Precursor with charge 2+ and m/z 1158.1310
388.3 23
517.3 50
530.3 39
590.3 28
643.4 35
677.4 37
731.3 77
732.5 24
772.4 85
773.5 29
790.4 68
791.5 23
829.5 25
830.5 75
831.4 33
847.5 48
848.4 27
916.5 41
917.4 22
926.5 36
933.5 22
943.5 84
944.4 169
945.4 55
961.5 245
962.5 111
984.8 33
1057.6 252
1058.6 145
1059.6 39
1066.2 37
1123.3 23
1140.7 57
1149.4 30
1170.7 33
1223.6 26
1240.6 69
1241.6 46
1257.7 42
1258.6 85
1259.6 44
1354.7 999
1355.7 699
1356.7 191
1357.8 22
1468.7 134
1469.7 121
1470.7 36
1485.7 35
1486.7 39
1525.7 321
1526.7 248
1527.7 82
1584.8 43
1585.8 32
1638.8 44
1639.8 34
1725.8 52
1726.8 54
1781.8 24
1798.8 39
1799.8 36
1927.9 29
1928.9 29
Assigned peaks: 388.3 [y4], 517.3 [y5], 731.3 [y7], 830.5 [y8], 943.5 [y9], 1057.6 [y10], 1170.7 [y11], 1257.7 [y12], 1354.7 [y13], 1468.7 [y14], 1525.7 [y15], 1638.8 [y16], 1725.8 [y17], 1066.2 [y20 2+], 590.3 [b5], 677.4 [b6], 790.4 [b7], 847.5 [b8], 961.5 [b9], 1058.6 [b10], 1258.6 [b12], 1485.7 [b14], 1584.8 [b15], 1798.8 [b17], 1927.9 [b18], 926.5 [y9-NH3], 772.4 [b7-H2O], 829.5 [b8-H2O], 944.4 [b9-NH3], 1781.8 [b17-NH3], 933.5 [a9], 732.5 [y7 isotope], 773.5 [b7-H2O isotope], 791.5 [b7 isotope], 831.4 [y8 isotope], 848.4 [b8 isotope], 945.4 [b9-NH3 isotope], 962.5 [b9 isotope], 1059.6 [b10 isotope], 1259.6 [b12 isotope], 1355.7 [y13 isotope], 1469.7 [y14 isotope], 1486.7 [b14 isotope], 1526.7 [y15 isotope], 1585.8 [b15 isotope], 1639.8 [y16 isotope], 1726.8 [y17 isotope], 1799.8 [b17 isotope], 1928.9 [b18 isotope]
Peptide candidates:
1. AIYIESLGNPSINIVDVEAVAK [99%]
Chemical formula: C104H171N25O34
Theoretical neutral mass: 2314.2420 Da
Explained intensity: 87%
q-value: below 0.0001
Neutral mass: 2314.247 Da
Order not fixed by the main ion series: A1-I2, Y3-E5, D16-V17, A19-K22

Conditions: Sample organism: Eubacterium limosum. Sample details: strain: ATCC 8486; genome: CP019962.1; material: cells; treatment: gamma-butyrobetaine as growth substrate; dose: 50 mM; medium: defined anaerobic low salt medium. The protease used was trypsin. Analysis was carried out on Orbitrap Fusion. Fragment tolerance: 0.5 m/z.